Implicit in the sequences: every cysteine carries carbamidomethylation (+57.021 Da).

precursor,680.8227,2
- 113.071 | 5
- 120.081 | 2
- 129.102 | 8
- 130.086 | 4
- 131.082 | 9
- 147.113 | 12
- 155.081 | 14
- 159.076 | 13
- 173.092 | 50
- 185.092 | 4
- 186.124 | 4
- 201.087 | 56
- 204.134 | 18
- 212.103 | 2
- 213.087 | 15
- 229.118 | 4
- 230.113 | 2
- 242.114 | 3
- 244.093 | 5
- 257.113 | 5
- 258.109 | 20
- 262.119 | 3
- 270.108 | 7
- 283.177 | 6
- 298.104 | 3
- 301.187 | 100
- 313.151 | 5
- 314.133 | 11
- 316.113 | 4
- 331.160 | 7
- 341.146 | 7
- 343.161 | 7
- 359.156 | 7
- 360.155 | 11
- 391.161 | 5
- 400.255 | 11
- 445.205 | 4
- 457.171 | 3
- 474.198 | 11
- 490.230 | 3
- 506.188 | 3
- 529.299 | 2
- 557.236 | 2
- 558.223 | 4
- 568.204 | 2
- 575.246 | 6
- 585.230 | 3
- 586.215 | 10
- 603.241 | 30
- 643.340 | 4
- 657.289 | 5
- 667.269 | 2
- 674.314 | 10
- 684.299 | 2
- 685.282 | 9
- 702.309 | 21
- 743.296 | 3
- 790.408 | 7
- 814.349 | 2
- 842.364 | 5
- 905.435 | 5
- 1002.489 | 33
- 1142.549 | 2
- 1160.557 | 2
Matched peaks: 147.113: y(1); 204.134: y(2); 301.187: y(3); 400.255: y(4); 529.299: y(5); 643.340: y(6); 790.408: y(7); 905.435: y(8); 1002.489: y(9); 1160.557: y(11); 201.087: b(2); 258.109: b(3); 359.156: b(4); 129.102: y(1)-18; 130.086: y(1)-17; 186.124: y(2)-18; 283.177: y(3)-18; 1142.549: y(11)-18; 341.146: b(4)-18; 173.092: a(2); 230.113: a(3); 331.160: a(4); 131.082: GT-28 internal; 155.081: PG internal; 159.076: GT internal; 185.092: PD-28 internal; 213.087: PD internal; 229.118: EV internal; 244.093: NE internal; 262.119: FN internal; 314.133: TPD internal; 343.161: NEV internal; 360.155: PDF internal; 391.161: FNE internal; 474.198: PDFN internal; 490.230: FNEV internal; 506.188: DFNE internal; 603.241: PDFNE internal; 702.309: PDFNEV internal; 120.081: Imm-F
Shortlist:
  AEGTPDFNEVPGK, near certain, 99%
Formula: C59H89N15O22
Monoisotopic mass: 1359.6307 Da
Explained intensity: 83%
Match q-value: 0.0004
Measured neutral mass: 1359.631 Da
Order not fixed by the main ion series: A1-E2

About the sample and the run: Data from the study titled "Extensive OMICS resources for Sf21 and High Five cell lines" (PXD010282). Species listed for the study: Spodoptera frugiperda and Trichoplusia ni. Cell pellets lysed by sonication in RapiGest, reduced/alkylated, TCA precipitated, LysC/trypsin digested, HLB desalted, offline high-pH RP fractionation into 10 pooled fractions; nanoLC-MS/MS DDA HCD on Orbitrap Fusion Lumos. Recorded for this sample: strain: Sf21; material: cells; extract: tryptic peptides, high pH reversed-phase prefractionated; method: MaxQuant Andromeda peak list, HCD FTMS. The protein sample was treated with trypsin for digestion. Fragments with a clear isotope pattern were recalculated as singly charged ions.